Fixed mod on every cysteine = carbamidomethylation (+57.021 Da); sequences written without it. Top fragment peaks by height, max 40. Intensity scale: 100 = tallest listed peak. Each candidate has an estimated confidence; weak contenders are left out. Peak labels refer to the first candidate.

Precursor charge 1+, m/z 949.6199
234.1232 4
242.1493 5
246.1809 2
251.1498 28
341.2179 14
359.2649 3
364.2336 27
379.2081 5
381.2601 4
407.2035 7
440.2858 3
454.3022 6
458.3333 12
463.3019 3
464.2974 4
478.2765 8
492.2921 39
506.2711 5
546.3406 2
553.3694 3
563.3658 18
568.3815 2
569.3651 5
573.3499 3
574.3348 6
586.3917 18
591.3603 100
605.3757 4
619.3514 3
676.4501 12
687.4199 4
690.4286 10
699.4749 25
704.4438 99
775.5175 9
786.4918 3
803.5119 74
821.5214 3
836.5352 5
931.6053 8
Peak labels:
  246.1809 y2 +VK
  359.2649 y3 +I
  458.3333 y4 +V
  586.3917 y5 +Q
  699.4749 y6 +L
  836.5352 y7 +H
  251.1498 b2 +LH
  364.2336 b3 +L
  492.2921 b4 +Q
  591.3603 b5 +V
  704.4438 b6 +I
  803.5119 b7 +V
  569.3651 y5-NH3
  573.3499 b5-H2O
  574.3348 b5-NH3
  687.4199 b6-NH3
  786.4918 b7-NH3
  464.2974 a4
  563.3658 a5
  676.4501 a6
  775.5175 a7
  931.6053 precursor-H2O
  242.1493 LQ internal
  341.2179 LQV internal
  379.2081 HLQ internal
  440.2858 QVIV internal
  454.3022 LQVI internal
  478.2765 HLQV internal
Candidate: LHLQVIVK
Match confidence: 99%
Alternative assignments: none in contention
Precursor error: +0.6 ppm
Explained intensity: 92%
Backbone bonds with an ion: 7 of 7
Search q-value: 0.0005
Protein match: Vitellogenin (NEMVEDRAFT_v1g205229, A7S177)

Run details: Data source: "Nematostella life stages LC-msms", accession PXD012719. organism=Nematostella vectensis. The protease here was trypsin. Measured on Q Exactive. Charge deconvolution was applied to those fragments whose charge was readable.